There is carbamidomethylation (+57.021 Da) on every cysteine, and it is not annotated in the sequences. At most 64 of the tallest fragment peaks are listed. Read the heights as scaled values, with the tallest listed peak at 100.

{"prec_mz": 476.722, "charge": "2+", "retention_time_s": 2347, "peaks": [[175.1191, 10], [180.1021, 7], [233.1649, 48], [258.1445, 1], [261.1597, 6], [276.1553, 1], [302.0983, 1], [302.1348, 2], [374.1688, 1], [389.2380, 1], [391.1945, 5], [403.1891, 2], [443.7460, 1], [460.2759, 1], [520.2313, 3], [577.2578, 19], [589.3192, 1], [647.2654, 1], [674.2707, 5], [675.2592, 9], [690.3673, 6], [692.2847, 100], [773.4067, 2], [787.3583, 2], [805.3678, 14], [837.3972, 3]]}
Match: FLN(+0.98)GETDR
Estimated confidence: 0.99
Share of listed intensity explained: 88%
Bonds covered: 6 of 7
Assigned peaks: 175.12 -> y1; 391.19 -> y3; 520.23 -> y4; 577.26 -> y5; 692.28 -> y6; 805.37 -> y7; 403.19 -> y7++; 261.16 -> b2; 374.17 -> y3-NH3; 674.27 -> y6-H2O; 675.26 -> y6-NH3; 787.36 -> y7-H2O; 233.16 -> a2; 302.10 -> internal N(+0.98)GE

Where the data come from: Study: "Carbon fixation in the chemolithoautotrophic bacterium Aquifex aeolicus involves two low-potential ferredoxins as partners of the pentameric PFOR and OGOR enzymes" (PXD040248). Organism of origin: Aquifex aeolicus. The sample: strain: VF5; material: cells; medium: SME mineral medium with thiosulfate under H2/CO2; time: late exponential phase; extract: total protein extract (5% SDS), S-Trap digestion. Enzymatic digestion was performed using trypsin. Fragment spectra were generated by HCD and measured on Q Exactive.